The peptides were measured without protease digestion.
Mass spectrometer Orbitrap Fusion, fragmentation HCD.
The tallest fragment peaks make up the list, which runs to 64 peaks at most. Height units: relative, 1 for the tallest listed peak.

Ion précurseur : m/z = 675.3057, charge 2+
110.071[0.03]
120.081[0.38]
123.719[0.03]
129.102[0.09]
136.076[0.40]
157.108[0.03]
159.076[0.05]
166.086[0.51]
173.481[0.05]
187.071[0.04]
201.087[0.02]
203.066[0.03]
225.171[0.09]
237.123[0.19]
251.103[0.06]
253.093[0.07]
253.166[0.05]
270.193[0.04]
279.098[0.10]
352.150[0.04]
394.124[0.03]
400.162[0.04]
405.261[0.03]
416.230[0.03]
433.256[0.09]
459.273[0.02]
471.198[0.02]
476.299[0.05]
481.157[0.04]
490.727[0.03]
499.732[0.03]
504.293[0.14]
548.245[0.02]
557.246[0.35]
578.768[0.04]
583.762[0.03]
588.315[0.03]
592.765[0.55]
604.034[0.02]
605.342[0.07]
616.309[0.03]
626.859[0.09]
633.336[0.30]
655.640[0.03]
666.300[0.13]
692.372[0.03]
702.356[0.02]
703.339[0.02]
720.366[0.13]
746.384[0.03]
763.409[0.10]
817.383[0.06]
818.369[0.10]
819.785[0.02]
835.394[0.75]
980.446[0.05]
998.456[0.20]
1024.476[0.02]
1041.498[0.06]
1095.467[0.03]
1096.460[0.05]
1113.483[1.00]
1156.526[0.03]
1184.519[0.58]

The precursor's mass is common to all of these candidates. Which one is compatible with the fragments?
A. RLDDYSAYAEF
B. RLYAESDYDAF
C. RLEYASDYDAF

Option B.

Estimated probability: 99%
Ion assignments: b9 (1113.483), b7 (835.394), b10 (1184.519), b10 2+ (592.765), y1 (166.086), immonium Y (136.076), immonium F (120.081), b9 2+ (557.246), b5 (633.336), b8 (998.456), y2 (237.123), b4 (504.293), precursor-H2O 2+ (666.300), b6 (720.366), b7-NH3 (818.369), int(DY) (279.098), b3 (433.256), a5 (605.342), int(DY-CO) (251.103), b7-H2O (817.383), b8-H2O (980.446), b9-NH3 (1096.460), a4 (476.299), b2-NH3 (253.166), int(DA-CO) (159.076), int(SDYD) (481.157), int(DA) (187.071), y3 (352.150), b2 (270.193), b3-NH3 (416.230), b8-H2O 2+ (490.727), a6 (692.372), b5-NH3 (616.309), b10-H2O 2+ (583.762), a10 (1156.526), b8 2+ (499.732), a3 (405.261), int(SD) (203.066), int(DYD) (394.124), b9-H2O (1095.467), b6-NH3 (703.339), b6-H2O (702.356), b9-H2O 2+ (548.245), int(AE) (201.087)